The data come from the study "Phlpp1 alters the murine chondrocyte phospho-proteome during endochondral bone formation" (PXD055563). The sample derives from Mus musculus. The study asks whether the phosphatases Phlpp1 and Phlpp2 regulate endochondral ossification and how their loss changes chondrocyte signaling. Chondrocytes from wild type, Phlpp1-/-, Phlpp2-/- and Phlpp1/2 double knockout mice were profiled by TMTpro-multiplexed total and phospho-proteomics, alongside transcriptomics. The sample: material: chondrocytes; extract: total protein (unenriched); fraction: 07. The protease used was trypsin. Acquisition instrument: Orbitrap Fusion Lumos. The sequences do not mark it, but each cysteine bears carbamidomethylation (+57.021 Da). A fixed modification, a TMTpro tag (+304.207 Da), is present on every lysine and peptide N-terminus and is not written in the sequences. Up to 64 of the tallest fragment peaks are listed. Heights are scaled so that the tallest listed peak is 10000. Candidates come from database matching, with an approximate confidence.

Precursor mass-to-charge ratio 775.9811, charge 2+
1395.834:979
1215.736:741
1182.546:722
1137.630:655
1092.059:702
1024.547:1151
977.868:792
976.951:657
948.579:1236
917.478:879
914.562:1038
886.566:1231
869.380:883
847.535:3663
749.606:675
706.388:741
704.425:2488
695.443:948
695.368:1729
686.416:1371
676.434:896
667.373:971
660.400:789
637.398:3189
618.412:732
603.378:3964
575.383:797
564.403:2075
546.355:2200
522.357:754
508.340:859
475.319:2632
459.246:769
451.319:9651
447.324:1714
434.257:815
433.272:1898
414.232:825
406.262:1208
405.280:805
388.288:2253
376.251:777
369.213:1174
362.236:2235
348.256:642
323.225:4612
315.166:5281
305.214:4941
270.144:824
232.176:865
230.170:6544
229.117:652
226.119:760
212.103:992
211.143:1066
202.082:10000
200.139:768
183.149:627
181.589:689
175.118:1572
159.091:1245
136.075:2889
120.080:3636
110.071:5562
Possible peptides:
* GLQTPIWK: 99%
Modified residues: only the fixed ones; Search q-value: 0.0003; Protein's organism: Mus musculus
Peak labels:
1395.834:979 [?]
1215.736:741 [?]
1182.546:722 [?]
1137.630:655 [?]
1092.059:702 [?]
1024.547:1151 [?]
977.868:792 [?]
976.951:657 [?]
948.579:1236 [y5]
917.478:879 [?]
914.562:1038 [b6]
886.566:1231 [a6]
869.380:883 [?]
847.535:3663 [y4]
749.606:675 [?]
706.388:741 [?]
704.425:2488 [b4]
695.443:948 [?]
695.368:1729 [?]
686.416:1371 [b4-H2O]
676.434:896 [a4]
667.373:971 [?]
660.400:789 [?]
637.398:3189 [y2]
618.412:732 [?]
603.378:3964 [b3]
575.383:797 [a3]
564.403:2075 [?]
546.355:2200 [?]
522.357:754 [?]
508.340:859 [?]
475.319:2632 [b2]
459.246:769 [?]
451.319:9651 [y1]
447.324:1714 [a2]
434.257:815 [?]
433.272:1898 [?]
414.232:825 [?]
406.262:1208 [?]
405.280:805 [?]
388.288:2253 [?]
376.251:777 [?]
369.213:1174 [?]
362.236:2235 [b1]
348.256:642 [?]
323.225:4612 [?]
315.166:5281 [?]
305.214:4941 [cleaved tag]
270.144:824 [?]
232.176:865 [?]
230.170:6544 [?]
229.117:652 [?]
226.119:760 [?]
212.103:992 [?]
211.143:1066 [?]
202.082:10000 [?]
200.139:768 [?]
183.149:627 [?]
181.589:689 [?]
175.118:1572 [?]
159.091:1245 [W immonium]
136.075:2889 [?]
120.080:3636 [?]
110.071:5562 [?]